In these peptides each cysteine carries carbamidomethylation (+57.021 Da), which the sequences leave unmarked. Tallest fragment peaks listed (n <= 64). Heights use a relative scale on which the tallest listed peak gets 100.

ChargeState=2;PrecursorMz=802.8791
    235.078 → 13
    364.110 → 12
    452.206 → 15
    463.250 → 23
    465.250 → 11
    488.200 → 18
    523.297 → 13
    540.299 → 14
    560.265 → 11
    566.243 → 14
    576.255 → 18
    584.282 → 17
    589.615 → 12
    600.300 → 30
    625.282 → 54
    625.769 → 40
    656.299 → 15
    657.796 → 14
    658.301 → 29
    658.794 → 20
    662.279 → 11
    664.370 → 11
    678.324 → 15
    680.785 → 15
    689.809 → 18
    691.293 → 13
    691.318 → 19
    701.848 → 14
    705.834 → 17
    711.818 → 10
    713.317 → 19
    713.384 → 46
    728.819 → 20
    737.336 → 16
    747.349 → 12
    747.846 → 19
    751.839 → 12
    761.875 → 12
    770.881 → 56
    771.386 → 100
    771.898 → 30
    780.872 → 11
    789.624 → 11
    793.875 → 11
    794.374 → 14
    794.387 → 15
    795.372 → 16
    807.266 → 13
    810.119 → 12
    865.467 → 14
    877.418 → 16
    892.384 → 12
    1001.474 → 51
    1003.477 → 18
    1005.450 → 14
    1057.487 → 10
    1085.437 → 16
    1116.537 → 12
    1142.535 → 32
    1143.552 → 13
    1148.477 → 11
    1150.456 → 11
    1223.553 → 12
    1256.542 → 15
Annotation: 463.250 -> y(4), 600.300 -> y(5) +H, 713.384 -> y(6) +L, 1001.474 -> y(8) +CQ, 625.282 -> y(10)^2 +TM[+15.9949], 689.809 -> y(11)^2 +E, 892.384 -> b(7), 1005.450 -> b(8) +L, 1142.535 -> b(9) +H, 1256.542 -> b(10) +N, 566.243 -> y(9)-NH3^2, 680.785 -> y(11)-H2O^2, 737.336 -> y(12)-H2O^2, 540.299 -> b(5)-CH4SO, 793.875 -> precursor-H2O^2, 794.374 -> precursor-NH3^2
Proposed peptides:
* LLETM[+15.9949]CQLHNTTK (prob. 99%)
Elemental formula: C66H113N19O23S2; Intensity explained: 31%; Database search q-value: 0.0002; Observed mass: 1603.744 Da; Residues the ladder does not order: T4-M5, C6-Q7, T11-K13

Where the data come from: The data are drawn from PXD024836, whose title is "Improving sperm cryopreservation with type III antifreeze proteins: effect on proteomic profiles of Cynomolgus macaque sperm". Sample conditions: organism: Macaca fascicularis; material: sperm. Protein digestion was performed with trypsin. Source instrument: timsTOF Pro.